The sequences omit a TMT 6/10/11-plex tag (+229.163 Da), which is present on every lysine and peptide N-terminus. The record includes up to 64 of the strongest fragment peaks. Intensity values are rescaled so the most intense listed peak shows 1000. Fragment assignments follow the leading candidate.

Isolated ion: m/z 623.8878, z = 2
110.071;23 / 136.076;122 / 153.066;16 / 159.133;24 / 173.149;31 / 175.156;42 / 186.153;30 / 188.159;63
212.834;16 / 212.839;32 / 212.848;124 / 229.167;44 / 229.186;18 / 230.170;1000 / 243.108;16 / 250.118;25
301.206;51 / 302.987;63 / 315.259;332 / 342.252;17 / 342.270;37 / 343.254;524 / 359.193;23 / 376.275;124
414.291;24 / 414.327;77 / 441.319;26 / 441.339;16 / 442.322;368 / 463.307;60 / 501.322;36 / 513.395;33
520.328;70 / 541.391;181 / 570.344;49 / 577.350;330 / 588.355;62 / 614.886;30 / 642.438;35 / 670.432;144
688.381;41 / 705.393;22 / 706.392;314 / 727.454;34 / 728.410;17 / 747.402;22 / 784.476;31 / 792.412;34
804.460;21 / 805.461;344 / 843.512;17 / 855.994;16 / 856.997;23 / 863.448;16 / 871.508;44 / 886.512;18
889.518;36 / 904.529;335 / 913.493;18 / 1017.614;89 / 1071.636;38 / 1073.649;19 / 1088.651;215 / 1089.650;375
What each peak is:
y1 +K	376.275
y2 +S	463.307
y3 +G	520.328
y4 +G	577.350
y5 +E	706.392
y6 +V	805.461
y7 +V	904.529
b1 +I	343.254
b2 +V	442.322
b3 +V	541.391
b4 +E	670.432
b5 +G	727.454
b6 +G	784.476
b7 +S	871.508
y5-H2O	688.381
y7-H2O	886.512
a1	315.259
a2	414.327
a3	513.395
a4	642.438
a7	843.512
parent-H2O++	614.886
intact tag	230.170
Peptide candidates:
1. IVVEGGSK | 99%
Modified residues: only the fixed ones
Calculated mass: 1245.7698 Da
Precursor error: -7.0 ppm
Share of listed intensity explained: 69%
Backbone bonds with an ion: 7 of 7
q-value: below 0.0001

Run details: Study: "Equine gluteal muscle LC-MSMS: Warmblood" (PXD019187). The material is from Equus caballus. The study asks which molecular changes drive myofibrillar myopathy (MFM) in Warmblood horses. Gluteus medius biopsies from 5 MFM and 4 control Warmblood horses were profiled by TMT10 quantitative proteomics alongside a separate mRNA-seq dataset. Sample conditions: strain: Warmblood; material: gluteus medius muscle; mixed groups: myofibrillar myopathy and control horses in one TMT10 set; extract: RIPA buffer protein extract, tryptic peptides. The sample was digested using trypsin. Spectrometer: Q Exactive HF.